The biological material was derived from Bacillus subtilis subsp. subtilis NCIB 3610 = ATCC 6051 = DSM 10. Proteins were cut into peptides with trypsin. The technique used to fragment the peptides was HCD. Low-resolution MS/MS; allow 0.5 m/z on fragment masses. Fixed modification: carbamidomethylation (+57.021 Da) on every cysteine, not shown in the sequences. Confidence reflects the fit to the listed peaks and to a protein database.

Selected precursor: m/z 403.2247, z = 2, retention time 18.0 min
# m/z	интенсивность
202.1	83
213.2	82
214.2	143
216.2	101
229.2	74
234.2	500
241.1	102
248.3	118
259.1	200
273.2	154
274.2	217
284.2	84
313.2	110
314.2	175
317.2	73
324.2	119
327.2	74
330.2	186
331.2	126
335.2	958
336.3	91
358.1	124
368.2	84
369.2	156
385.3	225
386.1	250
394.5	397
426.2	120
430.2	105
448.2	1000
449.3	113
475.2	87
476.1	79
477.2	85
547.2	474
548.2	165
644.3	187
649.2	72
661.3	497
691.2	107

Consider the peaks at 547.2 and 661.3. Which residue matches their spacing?
The difference is 114.1, which corresponds to asparagine (N), residue mass 114.0.

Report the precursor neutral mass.
(m/z − 1.00728) × 2 = 804.435 Da.

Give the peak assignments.
y2 +SK 234.2, y3 +T 335.2, y4 +I 448.2, y5 +V 547.2, y5 2+ 274.2, y6 +N 661.3, b3 +GSN 259.1, b4 +V 358.1, y3-H2O 317.2, y4-H2O 430.2, b3-H2O 241.1, precursor-H2O 2+ 394.5, y4 13C 449.3, y5 13C 548.2

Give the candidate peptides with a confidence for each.
GSNVITSK
Certainty: secure, 99%